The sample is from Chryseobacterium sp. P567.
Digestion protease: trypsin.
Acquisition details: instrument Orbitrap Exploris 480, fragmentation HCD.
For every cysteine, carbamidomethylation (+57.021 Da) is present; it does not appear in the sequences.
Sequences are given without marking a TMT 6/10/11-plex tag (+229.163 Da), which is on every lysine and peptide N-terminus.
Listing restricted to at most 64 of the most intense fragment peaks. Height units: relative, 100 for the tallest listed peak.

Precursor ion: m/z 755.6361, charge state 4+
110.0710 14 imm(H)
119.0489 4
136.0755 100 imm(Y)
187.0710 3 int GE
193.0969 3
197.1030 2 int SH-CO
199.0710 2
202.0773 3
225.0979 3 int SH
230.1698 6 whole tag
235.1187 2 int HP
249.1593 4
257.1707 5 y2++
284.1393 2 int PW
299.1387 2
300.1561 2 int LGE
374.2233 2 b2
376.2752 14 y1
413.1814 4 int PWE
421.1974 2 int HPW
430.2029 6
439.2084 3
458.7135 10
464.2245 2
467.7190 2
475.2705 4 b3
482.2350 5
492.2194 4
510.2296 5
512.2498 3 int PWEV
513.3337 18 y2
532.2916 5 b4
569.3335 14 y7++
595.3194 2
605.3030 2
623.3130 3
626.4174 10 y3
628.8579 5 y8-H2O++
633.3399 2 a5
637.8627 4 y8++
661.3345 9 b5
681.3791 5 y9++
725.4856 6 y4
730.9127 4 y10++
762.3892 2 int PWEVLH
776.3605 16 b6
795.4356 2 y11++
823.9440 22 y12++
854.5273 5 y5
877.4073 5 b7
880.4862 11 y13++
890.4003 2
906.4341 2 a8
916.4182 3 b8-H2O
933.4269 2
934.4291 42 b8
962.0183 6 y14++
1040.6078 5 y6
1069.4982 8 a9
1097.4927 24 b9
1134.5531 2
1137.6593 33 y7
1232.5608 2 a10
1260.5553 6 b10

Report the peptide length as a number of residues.
The peptide has 23 residues.

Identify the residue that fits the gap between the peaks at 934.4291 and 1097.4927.
Observed difference: 163.0636. Matching residue: tyrosine (Y). Residue mass: 163.0633.

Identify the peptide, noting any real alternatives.
GSTGEDTGYYLGEVSHPWEVLHK, 99%

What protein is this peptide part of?
Type 1 glutamine amidotransferase domain-containing protein (EU348_15610, A0A411DU44, Chryseobacterium indologenes), residues 16 to 38.

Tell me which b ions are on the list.
b2, b3, b4, b5, b6, b7, b8, b9 and b10.

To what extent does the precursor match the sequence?
Calculation gives m/z 755.6355, hence an error of +0.8 ppm.

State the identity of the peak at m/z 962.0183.
Peak at m/z 962.0183, assigned y14++: the last 14 residues (YLGEVSHPWEVLHK), charge 2+.